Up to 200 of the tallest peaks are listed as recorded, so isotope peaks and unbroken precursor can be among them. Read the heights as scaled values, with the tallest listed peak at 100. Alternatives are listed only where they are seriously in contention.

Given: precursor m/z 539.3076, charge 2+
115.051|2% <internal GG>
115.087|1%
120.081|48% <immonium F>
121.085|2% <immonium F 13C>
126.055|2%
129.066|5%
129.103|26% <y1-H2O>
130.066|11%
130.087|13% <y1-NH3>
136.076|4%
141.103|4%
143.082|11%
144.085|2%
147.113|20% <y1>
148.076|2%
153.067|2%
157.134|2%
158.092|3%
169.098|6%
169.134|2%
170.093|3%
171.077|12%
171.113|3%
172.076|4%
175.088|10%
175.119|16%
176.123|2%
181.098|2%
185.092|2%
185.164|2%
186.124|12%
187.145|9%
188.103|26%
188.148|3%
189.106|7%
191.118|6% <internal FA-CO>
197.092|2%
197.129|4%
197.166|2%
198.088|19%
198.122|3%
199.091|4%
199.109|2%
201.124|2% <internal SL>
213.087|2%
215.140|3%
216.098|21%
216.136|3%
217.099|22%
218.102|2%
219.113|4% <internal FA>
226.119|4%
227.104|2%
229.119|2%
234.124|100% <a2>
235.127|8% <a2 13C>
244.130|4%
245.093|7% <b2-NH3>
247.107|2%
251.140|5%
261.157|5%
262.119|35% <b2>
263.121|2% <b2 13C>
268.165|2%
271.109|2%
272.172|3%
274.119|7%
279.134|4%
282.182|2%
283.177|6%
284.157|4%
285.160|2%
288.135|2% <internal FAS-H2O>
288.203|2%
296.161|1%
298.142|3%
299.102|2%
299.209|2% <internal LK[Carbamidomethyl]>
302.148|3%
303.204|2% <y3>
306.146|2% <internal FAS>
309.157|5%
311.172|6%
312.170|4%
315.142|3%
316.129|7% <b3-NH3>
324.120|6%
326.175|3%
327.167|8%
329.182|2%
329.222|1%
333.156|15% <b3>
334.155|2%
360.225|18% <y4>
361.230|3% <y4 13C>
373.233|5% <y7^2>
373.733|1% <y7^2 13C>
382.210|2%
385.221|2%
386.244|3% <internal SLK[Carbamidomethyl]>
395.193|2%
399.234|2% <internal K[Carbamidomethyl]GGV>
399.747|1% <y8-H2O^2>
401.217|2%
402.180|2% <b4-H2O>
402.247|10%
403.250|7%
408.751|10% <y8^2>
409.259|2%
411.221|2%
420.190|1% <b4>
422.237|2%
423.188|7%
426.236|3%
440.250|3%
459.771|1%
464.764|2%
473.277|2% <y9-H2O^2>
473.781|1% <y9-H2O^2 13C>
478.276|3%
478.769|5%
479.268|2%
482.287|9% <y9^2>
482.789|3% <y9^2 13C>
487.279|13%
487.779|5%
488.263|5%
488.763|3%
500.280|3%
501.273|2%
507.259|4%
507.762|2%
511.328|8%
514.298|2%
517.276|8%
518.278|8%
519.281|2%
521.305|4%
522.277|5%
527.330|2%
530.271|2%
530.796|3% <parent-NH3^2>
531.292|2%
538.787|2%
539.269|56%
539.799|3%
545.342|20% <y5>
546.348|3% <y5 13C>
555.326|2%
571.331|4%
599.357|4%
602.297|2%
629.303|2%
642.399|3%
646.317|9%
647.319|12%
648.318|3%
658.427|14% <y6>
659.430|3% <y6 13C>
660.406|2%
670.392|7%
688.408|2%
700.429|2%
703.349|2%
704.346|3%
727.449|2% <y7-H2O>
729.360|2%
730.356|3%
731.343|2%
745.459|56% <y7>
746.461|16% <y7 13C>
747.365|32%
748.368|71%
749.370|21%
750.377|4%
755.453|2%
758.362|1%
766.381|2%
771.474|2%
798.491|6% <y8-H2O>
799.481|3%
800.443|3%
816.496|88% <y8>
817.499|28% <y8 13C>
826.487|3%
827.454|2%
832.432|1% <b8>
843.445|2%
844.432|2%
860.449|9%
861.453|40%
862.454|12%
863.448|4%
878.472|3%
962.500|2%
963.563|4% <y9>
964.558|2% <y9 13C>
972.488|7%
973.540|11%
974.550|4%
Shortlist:
1. NFASLK[Carbamidomethyl]GGVK: 75%
2. anything else: 25%

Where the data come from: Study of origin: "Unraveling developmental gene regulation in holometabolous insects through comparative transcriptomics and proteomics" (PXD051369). Origin (species): Bombyx mori. Sample conditions: material: whole animal; time: pupa, day 3 post-pupation; stage: pupa. The digest was prepared with trypsin. For these measurements the instrument was Orbitrap Exploris 480 and fragmentation was done by HCD.